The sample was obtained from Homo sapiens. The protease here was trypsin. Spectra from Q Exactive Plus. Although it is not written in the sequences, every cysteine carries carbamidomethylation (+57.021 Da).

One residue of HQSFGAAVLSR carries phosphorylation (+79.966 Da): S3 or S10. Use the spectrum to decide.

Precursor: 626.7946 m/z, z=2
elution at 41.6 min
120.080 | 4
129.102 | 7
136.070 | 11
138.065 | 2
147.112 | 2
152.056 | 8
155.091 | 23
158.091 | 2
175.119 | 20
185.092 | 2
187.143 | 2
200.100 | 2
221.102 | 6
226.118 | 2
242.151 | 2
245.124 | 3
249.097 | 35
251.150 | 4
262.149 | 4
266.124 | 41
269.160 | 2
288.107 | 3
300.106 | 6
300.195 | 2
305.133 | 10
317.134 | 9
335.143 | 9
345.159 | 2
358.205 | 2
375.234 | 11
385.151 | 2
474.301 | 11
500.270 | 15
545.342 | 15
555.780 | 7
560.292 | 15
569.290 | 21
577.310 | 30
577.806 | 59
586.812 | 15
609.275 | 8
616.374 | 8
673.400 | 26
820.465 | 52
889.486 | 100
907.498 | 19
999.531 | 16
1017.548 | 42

S3, not S10, is consistent with y5 at 545.342, y7 at 673.400 and y8 at 820.465. The residue carrying it is S3: HQS[Phospho]FGAAVLSR.

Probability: 0.99
Matched peaks: 120.080 = imm. F, 158.091 = y1-NH3, 175.119 = y1, 200.100 = internal GAA, 242.151 = internal AAV, 245.124 = y2-NH3, 249.097 = b2-NH3, 262.149 = y2, 266.124 = b2, 335.143 = b3-H3PO4, 358.205 = y3-NH3, 375.234 = y3, 474.301 = y4, 545.342 = y5, 577.806 = prec-H3PO4++, 616.374 = y6, 673.400 = y7, 820.465 = y8, 889.486 = y9-H3PO4, 1017.548 = y10-H3PO4